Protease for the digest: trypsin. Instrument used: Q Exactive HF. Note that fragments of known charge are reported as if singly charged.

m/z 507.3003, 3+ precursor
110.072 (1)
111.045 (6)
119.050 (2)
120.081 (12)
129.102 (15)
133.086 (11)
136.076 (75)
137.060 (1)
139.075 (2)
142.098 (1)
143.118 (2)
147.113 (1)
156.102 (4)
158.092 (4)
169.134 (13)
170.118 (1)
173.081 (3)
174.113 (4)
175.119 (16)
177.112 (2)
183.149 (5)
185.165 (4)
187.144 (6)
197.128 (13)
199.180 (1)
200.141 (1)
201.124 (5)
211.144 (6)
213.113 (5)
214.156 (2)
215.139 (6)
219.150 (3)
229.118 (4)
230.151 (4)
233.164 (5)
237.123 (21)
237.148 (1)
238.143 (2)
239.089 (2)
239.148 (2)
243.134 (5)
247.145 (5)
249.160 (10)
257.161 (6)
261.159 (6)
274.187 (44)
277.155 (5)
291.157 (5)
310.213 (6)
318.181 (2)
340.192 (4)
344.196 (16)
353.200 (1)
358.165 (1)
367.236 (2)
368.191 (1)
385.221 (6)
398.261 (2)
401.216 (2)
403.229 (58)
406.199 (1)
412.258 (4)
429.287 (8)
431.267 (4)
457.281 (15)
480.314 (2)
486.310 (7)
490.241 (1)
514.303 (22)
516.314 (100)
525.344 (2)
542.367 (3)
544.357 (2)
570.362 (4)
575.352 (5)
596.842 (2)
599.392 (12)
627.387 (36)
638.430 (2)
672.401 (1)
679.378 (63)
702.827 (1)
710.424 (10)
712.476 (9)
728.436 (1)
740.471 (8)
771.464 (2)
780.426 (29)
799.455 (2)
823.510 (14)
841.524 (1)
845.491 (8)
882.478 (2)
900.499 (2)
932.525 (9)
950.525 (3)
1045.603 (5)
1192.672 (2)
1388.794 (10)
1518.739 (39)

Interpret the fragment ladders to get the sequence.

Converting the precursor at m/z 507.3003 (3+) to neutral mass gives 1518.879 Da.

Take water plus a proton (19.018) as the start and read the y series from the C-terminus:
y1 175.119: +156.101 = R
y2 274.187: +99.068 = V
y3 403.229: +129.042 = E
y4 516.314: +113.085 = L/I
y5 679.378: +163.064 = Y
y6 780.426: +101.048 = T
y8 950.525: +170.099 = possibly A + V, or G + L/I
From the final y ion to the full peptide (MH+): 569.36 = an unresolved gap

b fragments, read from the N-terminus, starting with one proton (1.007):
b2 211.144: +210.137 = possibly L/I + P
b3 310.213: +99.069 = V
b4 457.281: +147.068 = F
b5 570.362: +113.081 = L/I
b6 627.387: +57.025 = G
b7 740.471: +113.084 = L/I
b8 841.524: +101.053 = T

Together the steps give [gap 210.137]VFLGLTYLEVR, with each open stretch written as its mass. Any L could be I.

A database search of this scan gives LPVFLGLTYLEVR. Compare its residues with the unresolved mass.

210.137 Da is LP, whose residues add up to 210.137.
The peptide's calculated mass is 1518.881 Da.

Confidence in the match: 99%
Annotated peaks: 175.119 = y1, 274.187 = y2, 403.229 = y3, 516.314 = y4, 679.378 = y5, 340.192 = y5^2, 780.426 = y6, 950.525 = y8, 211.144 = b2, 310.213 = b3, 457.281 = b4, 570.362 = b5, 627.387 = b6, 740.471 = b7, 841.524 = b8, 158.092 = y1-NH3, 257.161 = y2-NH3, 385.221 = y3-H2O, 932.525 = y8-H2O, 1045.603 = y9-H2O, 1192.672 = y10-H2O, 596.842 = y10-H2O^2, 1388.794 = y12-H2O, 823.510 = b8-H2O, 183.149 = a2, 429.287 = a4, 542.367 = a5, 599.392 = a6, 712.476 = a7, 169.134 = int(PV-CO), 187.144 = int(LT-CO), 197.128 = int(PV), 201.124 = int(EV-CO), 215.139 = int(LT), 219.150 = int(VF-CO), 229.118 = int(EV), 233.164 = int(FL-CO), 243.134 = int(LE), 247.145 = int(VF), 249.160 = int(YL-CO), 261.159 = int(FL), 277.155 = int(YL), 318.181 = int(FLG), 344.196 = int(PVF), 406.199 = int(YLE), 431.267 = int(FLGL), 514.303 = int(PVFLG), 120.081 = immonium F, 136.076 = immonium Y